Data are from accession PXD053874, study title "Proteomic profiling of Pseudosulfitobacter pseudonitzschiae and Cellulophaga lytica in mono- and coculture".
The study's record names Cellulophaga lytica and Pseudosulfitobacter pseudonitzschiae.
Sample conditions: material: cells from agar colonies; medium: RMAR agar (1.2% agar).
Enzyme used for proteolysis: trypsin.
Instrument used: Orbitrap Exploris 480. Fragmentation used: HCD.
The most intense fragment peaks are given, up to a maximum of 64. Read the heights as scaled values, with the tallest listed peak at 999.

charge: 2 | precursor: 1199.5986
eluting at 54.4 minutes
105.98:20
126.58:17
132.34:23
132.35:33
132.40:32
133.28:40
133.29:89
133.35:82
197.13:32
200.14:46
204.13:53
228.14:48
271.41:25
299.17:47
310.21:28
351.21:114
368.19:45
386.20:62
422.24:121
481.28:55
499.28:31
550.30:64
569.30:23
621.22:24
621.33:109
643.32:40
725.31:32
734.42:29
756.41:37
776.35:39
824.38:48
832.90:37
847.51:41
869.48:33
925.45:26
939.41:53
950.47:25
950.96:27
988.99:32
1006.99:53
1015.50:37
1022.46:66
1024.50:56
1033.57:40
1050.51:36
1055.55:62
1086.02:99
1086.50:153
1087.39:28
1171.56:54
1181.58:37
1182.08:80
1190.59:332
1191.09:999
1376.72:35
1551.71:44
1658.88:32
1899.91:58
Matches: {"QVASISANNDETIGELIAQAFGK with a sodium ion in place of a proton (+21.982 Da); the site is not settled": "90%"}
Protein: Chaperonin GroEL (groEL, F0RCC5)
Residues: 146-168
Protein's organism: Cellulophaga lytica
Neutral mass: 2397.183 Da
Assigned peaks:
1191.09: prec-NH3^2
1190.59: prec-H2O^2
422.24: y4
351.21: y3
621.33: y6
1086.02: y21^2
1022.46: b10
550.30: y5
386.20: b4
1899.91: y18
481.28: b5-H2O
204.13: y2
1006.99: y19^2
228.14: b2
299.17: b3
200.14: a2
368.19: b4-H2O
1551.71: b15
847.51: y8
1033.57: y10
1050.51: y20^2
1376.72: y13
499.28: b5
734.42: y7
950.47: y18^2
569.30: b6-NH3